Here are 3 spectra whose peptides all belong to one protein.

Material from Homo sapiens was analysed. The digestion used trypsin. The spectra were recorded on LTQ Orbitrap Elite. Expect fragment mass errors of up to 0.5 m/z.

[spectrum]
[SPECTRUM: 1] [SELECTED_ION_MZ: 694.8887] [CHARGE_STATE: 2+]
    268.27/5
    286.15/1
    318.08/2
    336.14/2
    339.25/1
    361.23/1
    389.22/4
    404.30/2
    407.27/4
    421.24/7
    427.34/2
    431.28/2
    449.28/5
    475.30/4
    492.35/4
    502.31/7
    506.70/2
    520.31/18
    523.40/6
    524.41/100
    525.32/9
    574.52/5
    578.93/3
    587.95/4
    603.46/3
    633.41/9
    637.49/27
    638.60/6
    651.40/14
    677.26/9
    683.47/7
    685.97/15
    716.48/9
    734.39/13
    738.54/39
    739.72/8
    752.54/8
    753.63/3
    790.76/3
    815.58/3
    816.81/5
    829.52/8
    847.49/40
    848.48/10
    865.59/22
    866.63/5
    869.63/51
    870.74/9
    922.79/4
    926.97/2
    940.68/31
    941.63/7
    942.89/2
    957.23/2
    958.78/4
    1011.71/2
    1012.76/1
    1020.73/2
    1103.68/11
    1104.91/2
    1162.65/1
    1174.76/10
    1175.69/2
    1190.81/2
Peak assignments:
m/z 268.27: b_3-H2O+
m/z 421.24: a_4+
m/z 427.34: y_3+
m/z 431.28: b_4-H2O+
m/z 449.28: b_4+
m/z 492.35: a_5+
m/z 502.31: b_5-H2O+
m/z 520.31: b_5+
m/z 524.41: y_4+
m/z 525.32: y_4+ isotope
m/z 587.95: y_10++
m/z 633.41: b_6-H2O+
m/z 637.49: y_5+
m/z 651.40: b_6+
m/z 685.97: precursor-H2O++
m/z 734.39: b_7-H2O+
m/z 738.54: y_6+
m/z 739.72: y_6+ isotope
m/z 752.54: b_7+
m/z 753.63: b_7+ isotope
m/z 847.49: b_8-H2O+
m/z 848.48: b_8-H2O+ isotope
m/z 865.59: b_8+
m/z 866.63: b_8+ isotope
m/z 869.63: y_7+
m/z 870.74: y_7+ isotope
m/z 940.68: y_8+
m/z 941.63: y_8+ isotope
m/z 1103.68: y_9+
m/z 1174.76: y_10+
m/z 1175.69: y_10+ isotope
m/z 1190.81: b_11-H2O+
Best match: LTAYAMTIPFVR[+6.0201] (confidence 0.99)

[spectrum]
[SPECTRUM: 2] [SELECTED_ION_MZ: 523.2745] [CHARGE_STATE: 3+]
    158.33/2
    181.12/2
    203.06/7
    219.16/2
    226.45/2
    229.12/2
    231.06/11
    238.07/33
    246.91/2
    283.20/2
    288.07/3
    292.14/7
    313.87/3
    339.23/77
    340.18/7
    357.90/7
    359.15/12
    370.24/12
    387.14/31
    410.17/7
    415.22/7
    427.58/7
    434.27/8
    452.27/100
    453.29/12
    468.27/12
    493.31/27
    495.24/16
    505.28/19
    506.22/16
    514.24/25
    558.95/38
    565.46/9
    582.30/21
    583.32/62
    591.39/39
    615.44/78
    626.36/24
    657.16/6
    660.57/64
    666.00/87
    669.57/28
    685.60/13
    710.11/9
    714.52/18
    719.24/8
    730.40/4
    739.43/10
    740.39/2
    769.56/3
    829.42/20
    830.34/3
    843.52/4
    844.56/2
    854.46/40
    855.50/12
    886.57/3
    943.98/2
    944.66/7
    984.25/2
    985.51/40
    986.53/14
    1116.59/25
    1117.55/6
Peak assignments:
m/z 181.12: y_1+
m/z 203.06: a_2+
m/z 231.06: b_2+
m/z 238.07: y_2+
m/z 288.07: b_3+
m/z 292.14: y_5++
m/z 313.87: b_7++
m/z 339.23: y_3+
m/z 357.90: y_6++
m/z 359.15: a_4+
m/z 370.24: b_8++
m/z 387.14: b_4+
m/z 415.22: y_7++
m/z 434.27: y_4-H2O+
m/z 452.27: y_4+
m/z 453.29: y_4+ isotope
m/z 493.31: b_10++
m/z 558.95: b_11++
m/z 582.30: y_11-H2O++
m/z 583.32: y_5+
m/z 591.39: y_11++
m/z 615.44: b_12++
m/z 626.36: b_7+
m/z 666.00: b_13++
m/z 669.57: y_13++
m/z 685.60: b_14-H2O++
m/z 710.11: y_14-H2O++
m/z 714.52: y_6+
m/z 739.43: b_8+
m/z 740.39: b_8+ isotope
m/z 829.42: y_7+
m/z 830.34: y_7+ isotope
m/z 854.46: b_9+
m/z 855.50: b_9+ isotope
m/z 985.51: b_10+
m/z 986.53: b_10+ isotope
m/z 1116.59: b_11+
m/z 1117.55: b_11+ isotope
Best match: MVGVPAALDMMLTGR[+6.0201] (confidence 0.99)

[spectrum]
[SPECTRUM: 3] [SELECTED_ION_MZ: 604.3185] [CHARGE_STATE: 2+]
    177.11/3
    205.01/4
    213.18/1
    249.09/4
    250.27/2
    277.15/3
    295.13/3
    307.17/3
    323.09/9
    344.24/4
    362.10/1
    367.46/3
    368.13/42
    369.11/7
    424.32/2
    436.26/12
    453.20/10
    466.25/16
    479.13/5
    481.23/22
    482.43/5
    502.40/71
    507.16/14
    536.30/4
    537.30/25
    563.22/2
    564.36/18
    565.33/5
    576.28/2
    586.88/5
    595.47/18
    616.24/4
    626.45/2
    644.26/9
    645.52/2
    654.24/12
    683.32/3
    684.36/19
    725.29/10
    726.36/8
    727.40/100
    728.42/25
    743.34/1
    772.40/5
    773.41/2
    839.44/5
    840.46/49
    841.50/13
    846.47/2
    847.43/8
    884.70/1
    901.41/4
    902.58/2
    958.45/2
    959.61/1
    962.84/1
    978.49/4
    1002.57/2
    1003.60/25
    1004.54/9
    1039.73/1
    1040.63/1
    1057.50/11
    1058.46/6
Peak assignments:
m/z 177.11: a_2+
m/z 205.01: b_2+
m/z 307.17: y_3+
m/z 368.13: b_3+
m/z 369.11: b_3+ isotope
m/z 436.26: y_4+
m/z 453.20: a_4+
m/z 481.23: b_4+
m/z 502.40: y_8++
m/z 564.36: y_5+
m/z 565.33: y_5+ isotope
m/z 595.47: precursor-H2O++
m/z 616.24: a_5+
m/z 644.26: b_5+
m/z 727.40: y_6+
m/z 728.42: y_6+ isotope
m/z 772.40: b_6+
m/z 773.41: b_6+ isotope
m/z 840.46: y_7+
m/z 841.50: y_7+ isotope
m/z 901.41: b_7+
m/z 902.58: b_7+ isotope
m/z 958.45: b_8+
m/z 959.61: b_8+ isotope
m/z 1003.60: y_8+
m/z 1004.54: y_8+ isotope
m/z 1057.50: b_9+
m/z 1058.46: b_9+ isotope
Best match: GFYIYQEGVK[+4.0251] (confidence 0.99)

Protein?
Trifunctional enzyme subunit alpha, mitochondrial (HADHA, P40939).

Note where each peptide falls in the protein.
MVGVPAALDMMLTGR (191-205), LTAYAMTIPFVR (268-279), GFYIYQEGVK (635-644).

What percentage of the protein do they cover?
The coverage comes to 37 of 763 residues, or 5%.